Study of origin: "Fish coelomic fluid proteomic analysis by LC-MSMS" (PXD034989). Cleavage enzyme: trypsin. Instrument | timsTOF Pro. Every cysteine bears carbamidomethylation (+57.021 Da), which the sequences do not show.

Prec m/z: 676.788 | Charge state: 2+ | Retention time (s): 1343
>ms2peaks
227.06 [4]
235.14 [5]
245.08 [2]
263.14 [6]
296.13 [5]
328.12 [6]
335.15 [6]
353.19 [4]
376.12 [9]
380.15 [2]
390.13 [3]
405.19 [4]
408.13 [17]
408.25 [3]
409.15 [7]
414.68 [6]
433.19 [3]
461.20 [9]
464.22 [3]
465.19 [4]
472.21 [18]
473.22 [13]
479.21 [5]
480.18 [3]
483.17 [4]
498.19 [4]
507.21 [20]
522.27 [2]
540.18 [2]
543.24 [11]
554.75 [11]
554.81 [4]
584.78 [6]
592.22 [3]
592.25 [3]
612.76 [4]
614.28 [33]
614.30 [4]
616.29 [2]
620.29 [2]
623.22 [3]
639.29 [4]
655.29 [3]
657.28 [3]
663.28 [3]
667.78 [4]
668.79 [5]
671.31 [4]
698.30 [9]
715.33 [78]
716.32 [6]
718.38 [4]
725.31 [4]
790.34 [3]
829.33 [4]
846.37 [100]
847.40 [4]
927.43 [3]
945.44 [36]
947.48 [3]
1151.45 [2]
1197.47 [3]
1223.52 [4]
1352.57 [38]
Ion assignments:
y2+: 335.15
y3+: 472.21
y4+: 543.24
y5+: 614.28
y6+: 715.33
y7+: 846.37
y8+: 945.44
y8++: 473.22
y9++: 554.75
y10+: 1223.52
b2+: 245.08
b3+: 408.13
b4+: 507.21
y6-NH3+: 698.30
y7-NH3+: 829.33
y7-H2O++: 414.68
y8-H2O+: 927.43
y8-H2O++: 464.22
b2-H2O+: 227.06
b3-H2O+: 390.13
a3+: 380.15
precursor-H2O++: 667.78
precursor+: 1352.57
int YV-CO: 235.14
int YV: 263.14
First choice: EDYVMTAAHCR (99%)
Formula: C55H85N17O19S2; Calculated mass: 1351.5649 Da; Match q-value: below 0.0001; Observed mass: 1351.561 Da; Residues the ladder does not order: C10-R11